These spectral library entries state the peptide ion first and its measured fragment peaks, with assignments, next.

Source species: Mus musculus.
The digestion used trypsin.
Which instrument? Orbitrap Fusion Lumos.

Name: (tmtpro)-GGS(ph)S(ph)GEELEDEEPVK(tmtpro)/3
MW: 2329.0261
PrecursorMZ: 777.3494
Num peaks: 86
169.133 10 int. PV-CO
181.060 2
181.097 1
185.055 1
197.128 5 int. PV
199.071 2
209.092 1
215.139 3 int. EL-CO
217.082 5 int. ED-CO
225.123 2 int. EL-H2O
227.066 5 int. ED-H2O
230.170 5
232.177 1
241.082 6 int. EE-H2O
243.134 5 int. EL
245.077 10 int. ED
259.092 6 int. EE
275.698 1 y2 2+
279.157 2
305.214 5 cleaved tag
310.103 1
328.114 1
338.098 2
354.166 3
356.109 5 int. EDE-H2O
358.161 4 int. LED
362.236 4 b1
374.119 5 int. EDE
388.288 3
418.278 1
419.257 7 b2
450.317 2
451.320 57 y1
469.193 1
487.203 2 int. ELED
488.279 4 b3-H3PO4
550.388 23 y2
557.300 7
560.373 2
586.326 4
614.321 13
646.438 2
647.441 100 y3
655.276 2 b4-H3PO4
712.298 3 b5-H3PO4
715.369 9
743.364 35
758.472 6 y4-H2O
761.374 2
813.346 4
826.401 3
841.340 16 b6-H3PO4
844.412 4
854.396 12
872.406 48
887.514 2 y5-H2O
890.417 5
905.526 2 y5
921.473 3
939.317 9 b6
939.484 4
942.386 2
952.370 1
957.495 4
967.479 3
970.383 26 b7-H3PO4
985.490 12
1003.502 2
1020.551 4 y6
1040.365 1 a7
1050.349 1 b7-H2O
1055.471 2
1068.359 18 b7
1083.466 4 b8-H3PO4
1086.535 1
1096.522 2
1114.532 8
1149.594 2 y7
1181.443 2 b8
1212.510 3 b9-H3PO4
1229.559 5
1327.534 1 b10-H3PO4
1358.601 3
1487.641 3
1977.912 1
2134.037 4
Estimated probability: 99%

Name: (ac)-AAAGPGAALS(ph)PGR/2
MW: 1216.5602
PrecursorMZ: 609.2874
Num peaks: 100
110.071 3
114.055 2 b1
115.087 4 int. AA-CO
136.062 2
136.076 2
143.081 5 int. AA
149.045 3
152.057 3
155.081 16 int. GP
157.097 6 a2
157.133 2
158.092 2 y1-NH3
167.055 5
167.081 3 b2-H2O
172.108 3
175.119 12 y1
185.092 87 b2
200.103 11 int. AAG
212.103 10 int. GPG
221.084 6
223.081 2
225.043 8
226.042 2
226.118 15 int. AGP
227.040 3
228.134 7 a3
230.170 8
232.140 2 y2
238.118 2 b3-H2O
239.095 8
240.095 2
241.092 3
248.194 2
255.145 10
256.129 59 b3
283.140 10 int. AGPG
295.115 9
297.156 10 int. AAGP
299.061 4
305.214 7
313.151 23 b4
326.183 6
329.193 63 y3
349.151 5
353.157 4
354.177 8
355.070 4
381.188 4
388.288 4
398.215 16 y4-H3PO4
404.227 35 y9-H3PO4 2+
410.203 4 b5
415.220 6
432.738 4 y10-H3PO4 2+
449.214 5 b6-H2O
451.320 16
453.216 16 y9 2+
466.278 5
467.225 8 b6
478.181 3 y4-H2O
481.727 2 y10 2+
494.272 3
496.191 8 y4
511.299 42 y5-H3PO4
520.310 2
538.262 3 b7
544.270 3
548.373 4
551.293 5
565.309 2
582.336 56 y6-H3PO4
600.347 2
651.346 2
653.373 29 y7-H3PO4
671.384 2
680.313 14 y6
693.368 2
710.394 55 y8-H3PO4
715.375 2
720.378 1
728.404 4
738.389 3
751.350 7 y7
773.394 2
789.436 3
790.420 4
807.446 100 y9-H3PO4
808.371 19 y8
825.457 11
829.430 2
846.457 7
847.441 3
864.468 74 y10-H3PO4
882.478 11
905.423 9 y9
935.505 11 y11-H3PO4
962.444 6 y10
1060.531 3
1062.536 3
1258.704 1
Estimated probability: 99%

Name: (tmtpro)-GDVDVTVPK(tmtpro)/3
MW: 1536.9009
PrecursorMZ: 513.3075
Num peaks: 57
110.071 2
120.081 1
123.080 2
136.075 1
151.039 2
153.091 1
155.117 1
167.081 1
169.086 2
173.128 2
175.119 2
181.587 2
183.112 6
185.114 17
187.107 3
230.170 6
232.176 2
248.193 1
280.128 1
288.669 1
298.139 5
305.214 6 cleaved tag
323.225 2
346.182 1
351.141 11
351.177 5
362.235 2 b1
376.251 1
388.287 5
391.246 1
415.264 1
428.230 1
437.235 2
446.240 4
450.316 1
451.319 28 y1
477.262 23 b2
495.233 2
495.270 3
495.306 1
547.369 3
548.339 3 a3
548.372 100 y2
576.330 19 b3
645.424 2
647.440 1 y3
690.356 3
691.357 81 b4
732.456 1
762.430 2 a5
790.425 15 b5
847.446 3
872.460 1
873.461 32 b6-H2O
891.472 8 b6
927.586 2
1224.618 2
Estimated probability: 99%

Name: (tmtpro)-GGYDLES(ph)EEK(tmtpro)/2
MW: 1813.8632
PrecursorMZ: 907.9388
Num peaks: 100
110.071 9
112.050 6
112.087 7
120.080 10
136.062 33
136.076 22 immonium Y
138.055 31
139.086 6
148.666 6
148.730 6
148.769 7
148.784 7
148.792 8
148.800 7
148.808 8
148.816 10
148.824 11
148.832 15
148.840 23
148.848 35
148.856 51
148.873 84
148.882 50
148.890 36
148.898 21
148.906 16
148.914 10
148.922 13
148.930 11
148.938 7
148.953 8
148.969 6
148.977 7
149.057 7
152.056 45
155.081 11
157.060 6
158.092 9
159.921 7
167.081 10
168.065 11
173.149 13
174.038 12
175.119 28
175.156 7
181.061 6
185.092 14
186.075 13
204.086 19
208.154 7
213.087 10
217.082 11
227.065 8
230.170 64
232.176 12
245.077 10
248.193 11
270.108 9
282.108 8
298.103 8
305.214 51 cleaved tag
312.049 13
322.241 12
323.225 22
330.061 8
348.256 9
362.236 12 b1
370.175 9
388.288 36
434.257 10
447.151 9
451.320 68 y1
538.351 10
548.372 14
562.351 11 y2-H2O
567.386 8
580.362 12 y2
633.832 10
642.843 11
651.848 11
697.348 39 b4
709.401 10 y3
715.877 15
751.916 15
778.424 12 y4-H3PO4
849.946 17
858.951 77 p-H3PO4 2+
867.958 25
939.472 16 b6
1020.554 12 y6-H3PO4
1030.491 14
1094.570 12
1096.041 11
1097.877 10
1235.059 11
1266.575 11 b9-H3PO4
1402.750 22
1548.723 10
1557.747 10
1559.766 100
Estimated probability: 99%

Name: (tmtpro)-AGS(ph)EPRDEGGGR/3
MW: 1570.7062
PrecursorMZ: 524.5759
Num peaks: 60
112.087 1 immonium R-NH3
115.086 1
158.092 3 y1-NH3
175.119 5 y1
228.097 1
230.170 2
237.134 1
272.171 1
302.174 3
305.214 2 cleaved tag
346.183 7 y4
369.187 1 int. PRD
376.251 3 b1
413.201 1 y8-H2O 2+
433.273 2 b2
450.299 2
451.319 2
451.755 1
457.214 2 y5-H2O
475.225 9 y5
502.294 3 b3-H3PO4
506.780 1
549.749 1 y11-H3PO4 2+
564.783 1 b8-H3PO4 2+
590.252 6 y6
603.341 4
630.334 1
631.336 21 b4-H3PO4
636.318 1
648.792 2
669.294 1
687.305 2
729.326 4
791.391 2
794.397 2
826.379 12
843.399 4
843.405 85 y8
949.516 6
999.516 2 b7-H3PO4
1038.459 1
1048.500 2
1081.464 4
1144.500 1
1152.498 1
1161.513 2
1226.546 2 b8
1242.600 2 b10-H3PO4
1244.571 4
1286.590 1
1288.604 1
1300.592 13
1317.613 100
1335.627 2
1343.602 6
1347.614 2
1438.697 1
1455.721 3
1473.734 76
1491.746 4
Estimated probability: 99%

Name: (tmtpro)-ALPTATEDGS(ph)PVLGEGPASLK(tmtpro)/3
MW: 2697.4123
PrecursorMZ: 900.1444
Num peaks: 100
120.080 3
139.086 4
141.102 4 int. PA-CO
152.056 4
155.081 7 int. GP
167.081 10
169.061 3 int. GE-H2O
169.097 6 int. PA
169.133 24 int. PV-CO
171.112 3 int. LG
175.119 3
181.588 3
187.071 3 int. GE
196.108 12
197.128 11 int. PV
212.103 4
213.087 3
224.102 11
226.118 4 int. GPA
230.170 15
238.118 4 int. PAS-H2O
238.155 3
244.092 4 int. GEG
245.076 3 int. ED
256.129 5 int. PAS
266.149 7
284.087 15
293.124 3
295.140 3
295.176 8
305.214 12 cleaved tag
311.135 4
323.171 4
335.216 4
339.130 4
348.256 6 a1
353.182 3
374.238 4
376.251 44 b1
385.135 3
388.287 8
395.119 4
401.261 3 y5-H2O 2+
413.130 31
422.166 5
436.255 4
438.777 4 y6 2+
450.162 5
450.316 5
451.319 96 y1
461.340 6 a2
489.335 100 b2
516.175 3
523.214 3
544.170 13
548.372 12
564.404 41 y2
586.388 3 b3
597.310 4
615.261 4 int. PTATED
649.421 5
651.435 63 y3
669.424 7 b4-H2O
687.435 28 b4
704.878 4
722.472 15 y4
723.293 3
730.477 4 a5
740.462 15 b5-H2O
741.306 3
758.472 43 b5
811.345 4
819.525 51 y5
841.509 22 b6-H2O
859.520 33 b6
876.546 56 y6
883.487 3
909.431 3
934.516 5
970.551 15 b7-H2O
988.562 31 b7
1005.588 13 y7
1044.598 6 y8-H2O
1062.525 3
1062.610 58 y8
1085.578 7 b8-H2O
1103.588 46 b8
1160.611 8 b9
1175.693 17 y9
1211.621 14
1229.631 59 b10-H3PO4
1262.671 8
1280.680 42
1298.690 43
1308.676 9
1326.685 25 b11-H3PO4
1379.747 12
1397.758 20
1425.753 15 b12-H3PO4
1650.877 7
Estimated probability: 99%